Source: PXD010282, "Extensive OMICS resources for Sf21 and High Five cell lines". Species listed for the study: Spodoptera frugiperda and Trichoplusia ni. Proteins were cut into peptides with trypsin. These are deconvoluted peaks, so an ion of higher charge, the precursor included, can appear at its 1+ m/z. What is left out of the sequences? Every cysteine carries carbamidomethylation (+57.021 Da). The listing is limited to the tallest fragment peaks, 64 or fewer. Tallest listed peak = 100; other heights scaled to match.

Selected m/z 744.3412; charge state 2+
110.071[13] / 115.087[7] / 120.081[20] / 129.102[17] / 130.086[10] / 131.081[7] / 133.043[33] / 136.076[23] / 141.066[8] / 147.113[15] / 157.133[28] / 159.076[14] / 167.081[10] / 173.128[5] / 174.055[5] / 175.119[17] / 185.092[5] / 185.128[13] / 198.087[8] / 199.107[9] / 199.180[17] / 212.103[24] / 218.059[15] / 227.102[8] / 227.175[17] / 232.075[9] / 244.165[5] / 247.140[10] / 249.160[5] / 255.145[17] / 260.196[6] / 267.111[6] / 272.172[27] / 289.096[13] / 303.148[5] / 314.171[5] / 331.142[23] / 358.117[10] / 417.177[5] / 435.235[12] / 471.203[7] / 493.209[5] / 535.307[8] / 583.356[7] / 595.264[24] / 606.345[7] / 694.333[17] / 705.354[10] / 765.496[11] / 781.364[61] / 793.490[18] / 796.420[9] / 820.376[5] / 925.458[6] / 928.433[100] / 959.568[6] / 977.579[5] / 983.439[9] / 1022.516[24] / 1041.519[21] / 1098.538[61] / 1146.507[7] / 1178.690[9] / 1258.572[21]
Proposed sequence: ASACGLFSVCYPR - near certain
Calculated monoisotopic mass: 1486.6697 Da
Precursor mass error: -1.2 ppm
Intensity explained: 59%
Backbone bonds with an ion: 11 of 12
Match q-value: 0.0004
Neutral mass: 1486.668 Da
Order taken from the database: A1-S2
Peak labels:
175.119: y1
272.172: y2
435.235: y3
595.264: y4
694.333: y5
781.364: y6
928.433: y7
1041.519: y8
1098.538: y9
1258.572: y10
159.076: b2
255.145: y2-NH3
141.066: b2-H2O
212.103: b3-H2O
131.081: a2
218.059: CG internal
232.075: AC internal
289.096: ACG internal
331.142: CGL internal
120.081: Imm-F
133.043: Imm-C(cam)
136.076: Imm-Y